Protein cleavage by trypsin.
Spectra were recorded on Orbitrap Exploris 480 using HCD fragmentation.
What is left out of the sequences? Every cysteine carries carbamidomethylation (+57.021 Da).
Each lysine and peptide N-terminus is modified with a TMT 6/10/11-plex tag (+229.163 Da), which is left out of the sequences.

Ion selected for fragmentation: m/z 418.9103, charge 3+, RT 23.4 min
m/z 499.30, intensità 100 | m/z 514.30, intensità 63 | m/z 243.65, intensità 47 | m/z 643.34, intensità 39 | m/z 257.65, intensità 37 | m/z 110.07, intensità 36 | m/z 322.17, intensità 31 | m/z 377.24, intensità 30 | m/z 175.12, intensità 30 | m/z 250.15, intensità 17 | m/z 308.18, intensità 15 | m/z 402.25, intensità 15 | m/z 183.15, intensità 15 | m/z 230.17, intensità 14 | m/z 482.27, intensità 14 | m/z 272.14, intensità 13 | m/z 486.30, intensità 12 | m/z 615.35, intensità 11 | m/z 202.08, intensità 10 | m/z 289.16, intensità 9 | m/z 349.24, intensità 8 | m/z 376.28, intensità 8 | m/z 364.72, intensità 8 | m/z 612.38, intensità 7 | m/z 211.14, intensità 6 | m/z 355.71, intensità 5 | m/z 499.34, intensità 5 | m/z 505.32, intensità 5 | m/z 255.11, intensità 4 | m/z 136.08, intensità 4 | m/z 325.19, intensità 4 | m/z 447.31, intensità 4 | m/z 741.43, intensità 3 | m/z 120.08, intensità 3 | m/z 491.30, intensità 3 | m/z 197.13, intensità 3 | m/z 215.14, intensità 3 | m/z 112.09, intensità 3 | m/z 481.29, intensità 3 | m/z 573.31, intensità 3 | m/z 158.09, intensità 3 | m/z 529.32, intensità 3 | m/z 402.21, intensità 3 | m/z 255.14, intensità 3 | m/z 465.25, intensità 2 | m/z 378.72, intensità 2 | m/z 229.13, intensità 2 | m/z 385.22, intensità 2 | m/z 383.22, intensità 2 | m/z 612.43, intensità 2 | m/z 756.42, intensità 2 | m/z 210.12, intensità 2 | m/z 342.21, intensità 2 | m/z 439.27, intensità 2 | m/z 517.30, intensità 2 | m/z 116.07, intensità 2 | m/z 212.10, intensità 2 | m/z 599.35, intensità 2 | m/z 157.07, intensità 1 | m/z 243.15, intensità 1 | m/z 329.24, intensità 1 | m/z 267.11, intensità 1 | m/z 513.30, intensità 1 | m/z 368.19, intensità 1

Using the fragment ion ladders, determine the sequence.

Precursor record: m/z 418.9103 | charge 3+ | neutral mass 1253.709 Da.

y ions read from the C-terminal end; the starting point is water plus a proton (19.018):
y1 175.12: +156.10 = R
y2 289.16: +114.04 = N
y3 402.25: +113.09 = L/I
y4 499.30: +97.05 = P
y5 612.38: +113.08 = L/I
y6 741.43: +129.05 = E
MH+ minus the last y ion: 513.29 = perhaps F + H, after taking off the terminal +229.16 (order unknown)

The b-ion series, read from the N-terminus, with a start of 1.007 (one proton):
b1 377.24: +376.23 = F with the terminal +229.16
b2 514.30: +137.06 = H
b3 643.34: +129.04 = E
b4 756.42: +113.08 = L/I

The peptide matched here is FHEIPINR; its mass is calculated as 1253.708 Da. These steps cannot tell L from I.

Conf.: 99%
Fragment annotation: 499.30: y4, 514.30: b2, 643.34: b3, 257.65: b2++, 110.07: Imm-H, 322.17: b3++, 377.24: b1, 175.12: y1, 250.15: y4++, 402.25: y3, 183.15: int. IP-CO, 230.17: tag ion, 482.27: y4-NH3, 272.14: y2-NH3, 486.30: a2, 615.35: a3, 289.16: y2, 349.24: a1, 612.38: y5, 211.14: int. IP, 325.19: int. PIN, 741.43: y6, 120.08: Imm-F, 112.09: Imm-R-NH3, 481.29: y4-H2O, 158.09: y1-NH3, 378.72: b4++, 385.22: y3-NH3, 756.42: b4, 267.11: int. HE